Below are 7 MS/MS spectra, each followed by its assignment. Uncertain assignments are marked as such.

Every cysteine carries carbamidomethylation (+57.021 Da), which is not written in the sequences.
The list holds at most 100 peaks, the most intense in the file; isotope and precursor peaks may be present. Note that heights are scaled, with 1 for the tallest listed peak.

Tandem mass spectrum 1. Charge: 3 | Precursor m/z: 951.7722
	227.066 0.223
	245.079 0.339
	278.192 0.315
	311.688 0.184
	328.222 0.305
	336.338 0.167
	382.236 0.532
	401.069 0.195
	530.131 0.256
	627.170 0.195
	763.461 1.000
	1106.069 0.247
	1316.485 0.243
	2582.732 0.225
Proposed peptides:
- EDVSNFDDEFTSEAPILT[+79.9663]PPR[+6.0201]EPR[+6.0201], probability 35%
- EDVSNFDDEFTS[+79.9663]EAPILTPPR[+6.0201]EPR[+6.0201], probability 15%
- EDVSNFDDEFT[+79.9663]SEAPILTPPR[+6.0201]EPR[+6.0201], probability 10%
Neutral mass: 2852.295 Da
Explained peaks for the leading candidate: 227.066 [b2-H2O], 245.079 [b2], 278.192 [y2], 382.236 [y6++], 763.461 [y6], 1106.069 [y19-H3PO4++]

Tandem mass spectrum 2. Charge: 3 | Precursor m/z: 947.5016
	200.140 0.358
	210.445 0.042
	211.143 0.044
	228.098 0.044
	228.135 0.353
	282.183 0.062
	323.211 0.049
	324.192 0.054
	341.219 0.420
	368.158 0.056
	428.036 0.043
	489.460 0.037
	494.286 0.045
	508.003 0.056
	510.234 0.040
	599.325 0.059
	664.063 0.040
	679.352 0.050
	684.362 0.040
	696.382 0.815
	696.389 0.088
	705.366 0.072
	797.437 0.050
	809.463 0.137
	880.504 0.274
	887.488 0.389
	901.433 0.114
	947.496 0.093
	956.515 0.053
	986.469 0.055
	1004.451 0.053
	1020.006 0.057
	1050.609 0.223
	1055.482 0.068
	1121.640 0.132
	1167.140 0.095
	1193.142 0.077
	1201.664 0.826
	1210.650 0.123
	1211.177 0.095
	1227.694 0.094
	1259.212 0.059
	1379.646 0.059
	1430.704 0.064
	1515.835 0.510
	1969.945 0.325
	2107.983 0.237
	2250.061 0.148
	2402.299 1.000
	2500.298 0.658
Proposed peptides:
- NLLPAYR[+6.0201]PNLS[+79.9663]PPAEAGLALPPTGYR[+6.0201], probability 90%
PTMs: a heavy SILAC label on R7, phosphorylation on S11 and a heavy SILAC label on R26
Cleavages seen: 9 of 25
Neutral mass: 2839.483 Da
Explained peaks: 200.140 [a2], 211.143 [internal LP], 228.135 [b2], 282.183 [internal LPA], 323.211 [b3-H2O], 324.192 [b3-NH3], 341.219 [b3], 494.286 [internal PAYR[+6.0201]], 599.325 [y5], 679.352 [y6-NH3], 696.382 [y6], 809.463 [y7], 880.504 [y8], 1050.609 [y10], 1121.640 [y11], 1201.664 [y23-H3PO4++], 1227.694 [b11-H3PO4], 1515.835 [y15], 2402.299 [y23-H3PO4], 2500.298 [y23]

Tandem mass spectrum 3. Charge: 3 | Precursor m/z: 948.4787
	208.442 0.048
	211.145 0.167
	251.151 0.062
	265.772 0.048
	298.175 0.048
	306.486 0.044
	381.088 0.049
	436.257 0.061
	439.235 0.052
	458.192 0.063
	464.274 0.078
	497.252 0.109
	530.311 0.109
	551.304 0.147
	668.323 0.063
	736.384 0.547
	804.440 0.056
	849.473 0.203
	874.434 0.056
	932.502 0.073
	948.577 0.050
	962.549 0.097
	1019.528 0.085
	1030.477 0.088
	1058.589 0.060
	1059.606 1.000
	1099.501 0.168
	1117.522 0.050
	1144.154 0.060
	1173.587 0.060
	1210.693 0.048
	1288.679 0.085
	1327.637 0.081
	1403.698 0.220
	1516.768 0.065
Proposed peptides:
- LHYT[+79.9663]PPLQSPIIDNDPLLGQSPWR[+6.0201], probability 99%
PTMs: phosphorylation on T4 and a heavy SILAC label on R24
Cleavages seen: 12 of 23
Neutral mass: 2842.414 Da
Explained peaks: 211.145 [internal PL], 251.151 [b2], 298.175 [internal SPI], 436.257 [internal PPLQ], 458.192 [internal IDND], 464.274 [y3], 497.252 [b4-H3PO4], 530.311 [y9++], 551.304 [y4], 668.323 [internal PIIDND], 736.384 [y6], 804.440 [b7-H3PO4], 849.473 [y7], 932.502 [b8-H3PO4], 962.549 [y8], 1019.528 [b9-H3PO4], 1030.477 [b8], 1059.606 [y9], 1099.501 [b9-H2O], 1117.522 [b9], 1288.679 [y11], 1327.637 [b11], 1403.698 [y12], 1516.768 [y13]

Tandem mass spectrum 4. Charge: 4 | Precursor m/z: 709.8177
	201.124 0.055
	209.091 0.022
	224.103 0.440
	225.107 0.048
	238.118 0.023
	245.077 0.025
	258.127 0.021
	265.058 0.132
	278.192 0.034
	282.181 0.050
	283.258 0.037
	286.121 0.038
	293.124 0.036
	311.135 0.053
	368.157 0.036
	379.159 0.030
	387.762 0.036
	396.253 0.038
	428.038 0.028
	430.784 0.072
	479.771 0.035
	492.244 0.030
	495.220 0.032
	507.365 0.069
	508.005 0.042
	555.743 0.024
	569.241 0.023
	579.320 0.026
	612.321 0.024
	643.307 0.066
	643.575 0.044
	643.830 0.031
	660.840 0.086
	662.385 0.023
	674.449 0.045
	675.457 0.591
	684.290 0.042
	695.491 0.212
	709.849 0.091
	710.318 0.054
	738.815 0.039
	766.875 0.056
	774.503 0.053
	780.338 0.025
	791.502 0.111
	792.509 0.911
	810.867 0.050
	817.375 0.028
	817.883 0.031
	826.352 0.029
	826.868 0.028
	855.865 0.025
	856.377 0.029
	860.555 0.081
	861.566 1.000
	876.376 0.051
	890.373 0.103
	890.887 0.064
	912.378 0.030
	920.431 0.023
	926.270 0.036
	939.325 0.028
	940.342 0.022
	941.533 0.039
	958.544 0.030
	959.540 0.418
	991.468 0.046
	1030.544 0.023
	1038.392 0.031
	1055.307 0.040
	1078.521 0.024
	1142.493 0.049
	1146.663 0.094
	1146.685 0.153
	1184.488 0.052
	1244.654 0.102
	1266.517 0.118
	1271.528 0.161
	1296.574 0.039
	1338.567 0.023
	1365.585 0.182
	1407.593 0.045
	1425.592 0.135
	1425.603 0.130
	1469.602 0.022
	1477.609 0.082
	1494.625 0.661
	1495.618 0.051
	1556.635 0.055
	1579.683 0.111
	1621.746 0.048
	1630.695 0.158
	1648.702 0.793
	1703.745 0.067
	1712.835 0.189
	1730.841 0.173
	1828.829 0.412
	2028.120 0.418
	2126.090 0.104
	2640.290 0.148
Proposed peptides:
- S[+79.9663]PGSGSQSSGWHEVEPGMPS[+79.9663]PTTLK[+4.0251]K[+4.0251], probability 98%
PTMs: phosphorylation on S1, phosphorylation on S20, a SILAC label on K25 and a SILAC label on K26
Cleavages seen: 6 of 25
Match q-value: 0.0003
Neutral mass: 2835.242 Da
Explained peaks: 224.103 [b3-H3PO4], 225.107 [b3-H3PO4 M+1], 265.058 [b2], 283.258 [y2], 286.121 [internal PGM], 311.135 [b4-H3PO4], 368.157 [b5-H3PO4], 495.220 [internal HEVE], 569.241 [b12-H3PO4++], 695.491 [y6], 861.566 [y8-H3PO4], 890.373 [b18-H3PO4++], 941.533 [y8-H2O], 959.540 [y8], 1078.521 [y19++], 1146.685 [y11-H3PO4], 1244.654 [y11], 1266.517 [b13-H3PO4], 1365.585 [b14-H3PO4], 1494.625 [b15-H3PO4], 1495.618 [b15-H3PO4 M+1], 1648.702 [b17-H3PO4]

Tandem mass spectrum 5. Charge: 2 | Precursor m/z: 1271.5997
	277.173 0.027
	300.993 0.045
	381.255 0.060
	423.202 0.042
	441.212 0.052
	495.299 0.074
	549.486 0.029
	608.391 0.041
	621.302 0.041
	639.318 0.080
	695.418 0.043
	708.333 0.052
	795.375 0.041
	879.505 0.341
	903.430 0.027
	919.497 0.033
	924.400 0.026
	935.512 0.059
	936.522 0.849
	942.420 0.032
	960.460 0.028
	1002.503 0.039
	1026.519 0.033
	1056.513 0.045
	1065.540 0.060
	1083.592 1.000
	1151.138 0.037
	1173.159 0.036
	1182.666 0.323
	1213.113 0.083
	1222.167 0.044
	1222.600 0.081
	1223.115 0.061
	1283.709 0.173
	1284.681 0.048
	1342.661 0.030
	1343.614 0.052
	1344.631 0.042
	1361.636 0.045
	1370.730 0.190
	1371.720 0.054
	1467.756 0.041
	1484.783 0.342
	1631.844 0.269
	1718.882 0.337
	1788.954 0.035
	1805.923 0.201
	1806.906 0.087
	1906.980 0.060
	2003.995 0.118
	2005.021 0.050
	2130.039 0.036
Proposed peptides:
- GSGLGS[+79.9663]PTSSFNSTVFGPSSLNSLR[+6.0201], probability 95%
PTMs: phosphorylation on S6 and a heavy SILAC label on R25
Cleavages seen: 16 of 24
Neutral mass: 2541.185 Da
Explained peaks: 381.255 [y3], 441.212 [b6-H3PO4], 495.299 [y4], 608.391 [y5], 639.318 [b8-H3PO4], 695.418 [y6], 879.505 [y8], 919.497 [y9-NH3], 936.522 [y9], 960.460 [b11-H3PO4], 1002.503 [y19++], 1065.540 [y21-H3PO4++], 1083.592 [y10], 1182.666 [y11], 1222.600 [p-H3PO4++], 1283.709 [y12], 1361.636 [b15-H3PO4], 1370.730 [y13], 1467.756 [y14-NH3], 1484.783 [y14], 1631.844 [y15], 1718.882 [y16], 1805.923 [y17], 1906.980 [y18], 2003.995 [y19], 2130.039 [y21-H3PO4]

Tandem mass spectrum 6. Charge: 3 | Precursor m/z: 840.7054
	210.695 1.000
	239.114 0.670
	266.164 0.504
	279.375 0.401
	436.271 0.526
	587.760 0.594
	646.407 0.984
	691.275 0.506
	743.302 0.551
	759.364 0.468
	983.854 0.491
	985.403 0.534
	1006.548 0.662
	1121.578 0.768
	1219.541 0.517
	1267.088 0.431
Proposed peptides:
- HTEYLHSSSCVDSFGS[+79.9663]PLGLDK[+4.0251], probability 60%
- HTEYLHSSSCVDS[+79.9663]FGSPLGLDK[+4.0251], probability 25%
Neutral mass: 2519.094 Da
Explained peaks for the leading candidate: 239.114 [b2], 266.164 [y2], 436.271 [y4], 646.407 [y6], 743.302 [b13-H2O++], 1006.548 [y10-H3PO4], 1121.578 [y11-H3PO4], 1219.541 [y11]

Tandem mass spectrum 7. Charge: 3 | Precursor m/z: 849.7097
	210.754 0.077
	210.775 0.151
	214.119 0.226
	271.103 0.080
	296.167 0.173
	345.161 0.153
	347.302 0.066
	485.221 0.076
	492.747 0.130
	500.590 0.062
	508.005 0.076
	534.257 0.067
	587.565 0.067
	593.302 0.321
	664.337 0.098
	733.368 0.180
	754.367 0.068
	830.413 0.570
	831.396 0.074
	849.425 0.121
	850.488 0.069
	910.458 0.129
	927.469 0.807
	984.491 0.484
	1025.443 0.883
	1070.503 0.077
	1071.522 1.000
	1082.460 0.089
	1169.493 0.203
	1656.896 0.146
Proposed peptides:
- NVMSAFGLTDDQVSGPPS[+79.9663]APAEDR[+6.0201], probability 90%
PTMs: phosphorylation on S18 and a heavy SILAC label on R24
Cleavages seen: 8 of 23
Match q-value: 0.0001
Neutral mass: 2546.107 Da
Explained peaks: 214.119 [b2], 296.167 [y2], 345.161 [b3], 485.221 [b5-H2O], 492.747 [y10-H3PO4++], 593.302 [y5], 664.337 [y6], 830.413 [y8-H3PO4], 927.469 [y9-H3PO4], 984.491 [y10-H3PO4], 1025.443 [y9], 1071.522 [y11-H3PO4], 1082.460 [y10], 1169.493 [y11]

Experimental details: The origin of the sample is Homo sapiens. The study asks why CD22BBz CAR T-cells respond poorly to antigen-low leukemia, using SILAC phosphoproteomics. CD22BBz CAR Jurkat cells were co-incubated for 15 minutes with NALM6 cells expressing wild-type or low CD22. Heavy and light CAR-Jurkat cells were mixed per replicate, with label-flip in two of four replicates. For digestion, trypsin was used. The instrument was Q Exactive HF-X. Fragment m/z values are singly charged equivalents where a charge could be assigned, and as recorded otherwise.